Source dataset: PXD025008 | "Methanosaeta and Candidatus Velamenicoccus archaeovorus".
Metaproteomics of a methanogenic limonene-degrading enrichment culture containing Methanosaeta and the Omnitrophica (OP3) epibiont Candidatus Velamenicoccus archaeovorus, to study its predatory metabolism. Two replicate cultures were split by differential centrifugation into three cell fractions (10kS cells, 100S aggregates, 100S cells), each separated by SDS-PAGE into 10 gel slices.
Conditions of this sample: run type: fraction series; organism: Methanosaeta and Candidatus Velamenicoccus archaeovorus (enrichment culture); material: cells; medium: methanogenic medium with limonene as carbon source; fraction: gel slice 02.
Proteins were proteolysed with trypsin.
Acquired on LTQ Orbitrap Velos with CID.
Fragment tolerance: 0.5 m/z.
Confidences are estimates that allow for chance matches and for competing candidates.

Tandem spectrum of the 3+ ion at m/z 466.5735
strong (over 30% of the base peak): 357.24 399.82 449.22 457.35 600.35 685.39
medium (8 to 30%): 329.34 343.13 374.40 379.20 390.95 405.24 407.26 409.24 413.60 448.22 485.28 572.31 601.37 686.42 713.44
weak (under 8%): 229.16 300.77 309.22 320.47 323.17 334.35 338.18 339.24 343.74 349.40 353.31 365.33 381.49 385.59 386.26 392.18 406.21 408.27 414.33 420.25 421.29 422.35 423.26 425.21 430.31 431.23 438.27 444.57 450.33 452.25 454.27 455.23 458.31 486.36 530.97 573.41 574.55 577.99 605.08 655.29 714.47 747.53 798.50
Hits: {"NKEEALIDFYR": "almost certain, 99%"}
Calculated monoisotopic mass: 1396.6987 Da
Share of listed intensity explained: 73%
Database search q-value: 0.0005
Observed mass: 1396.699 Da
Ion assignments: 338.18 -> y2, 343.13 -> b6 2+, 357.24 -> y5 2+, 390.95 -> b7-H2O 2+, 399.82 -> b7 2+, 413.60 -> y6 2+, 448.22 -> b8-H2O 2+, 449.22 -> y7 2+, 457.35 -> b8 2+, 485.28 -> y3, 486.36 -> y3 isotope, 572.31 -> b5, 573.41 -> b5 isotope, 600.35 -> y4, 601.37 -> y4 isotope, 685.39 -> b6, 686.42 -> b6 isotope, 713.44 -> y5, 714.47 -> y5 isotope, 798.50 -> b7